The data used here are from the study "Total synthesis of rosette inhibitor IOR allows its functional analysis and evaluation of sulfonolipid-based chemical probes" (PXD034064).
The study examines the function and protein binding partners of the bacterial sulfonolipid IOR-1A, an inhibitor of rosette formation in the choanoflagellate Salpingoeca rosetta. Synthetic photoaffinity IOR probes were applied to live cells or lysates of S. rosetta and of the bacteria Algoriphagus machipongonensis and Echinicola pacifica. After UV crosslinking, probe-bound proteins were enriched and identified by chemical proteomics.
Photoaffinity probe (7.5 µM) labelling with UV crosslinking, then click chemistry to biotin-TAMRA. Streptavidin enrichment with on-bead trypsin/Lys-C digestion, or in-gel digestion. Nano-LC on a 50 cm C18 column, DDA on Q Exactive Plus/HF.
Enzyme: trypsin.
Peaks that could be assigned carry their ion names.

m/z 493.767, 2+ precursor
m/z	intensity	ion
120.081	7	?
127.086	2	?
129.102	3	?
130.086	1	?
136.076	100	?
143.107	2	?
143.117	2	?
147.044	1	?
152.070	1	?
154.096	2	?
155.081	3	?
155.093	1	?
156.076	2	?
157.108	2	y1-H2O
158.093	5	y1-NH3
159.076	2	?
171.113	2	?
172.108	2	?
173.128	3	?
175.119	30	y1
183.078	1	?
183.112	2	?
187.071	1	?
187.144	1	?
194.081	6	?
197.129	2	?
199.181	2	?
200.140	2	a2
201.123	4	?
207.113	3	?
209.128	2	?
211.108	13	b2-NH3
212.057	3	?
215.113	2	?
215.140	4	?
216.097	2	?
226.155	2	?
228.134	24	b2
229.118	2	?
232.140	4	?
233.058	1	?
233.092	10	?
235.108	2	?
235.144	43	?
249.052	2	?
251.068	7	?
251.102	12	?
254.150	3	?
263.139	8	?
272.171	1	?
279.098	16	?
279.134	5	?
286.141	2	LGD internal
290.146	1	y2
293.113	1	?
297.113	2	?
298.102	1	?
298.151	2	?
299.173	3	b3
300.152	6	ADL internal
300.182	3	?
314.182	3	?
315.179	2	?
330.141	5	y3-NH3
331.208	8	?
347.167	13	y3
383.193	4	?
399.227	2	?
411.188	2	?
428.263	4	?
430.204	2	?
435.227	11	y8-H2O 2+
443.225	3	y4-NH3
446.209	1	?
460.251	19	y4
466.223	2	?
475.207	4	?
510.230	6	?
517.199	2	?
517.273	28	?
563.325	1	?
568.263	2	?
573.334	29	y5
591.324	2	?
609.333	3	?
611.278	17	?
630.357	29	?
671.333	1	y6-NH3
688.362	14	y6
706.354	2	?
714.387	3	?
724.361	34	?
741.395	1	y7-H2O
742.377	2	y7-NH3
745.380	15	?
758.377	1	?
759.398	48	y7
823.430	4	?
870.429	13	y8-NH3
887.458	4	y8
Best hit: VQADLLGDR
Chance of being right: 99%
Calculated monoisotopic mass: 985.5193 Da
Explained intensity: 34%
Backbone bonds with an ion: 8 of 8
Protein: PhoD-like phosphatase (GCM10007049_25940, A0A918Q462)
Observed mass: 985.519 Da
Order not shown by the fragments: none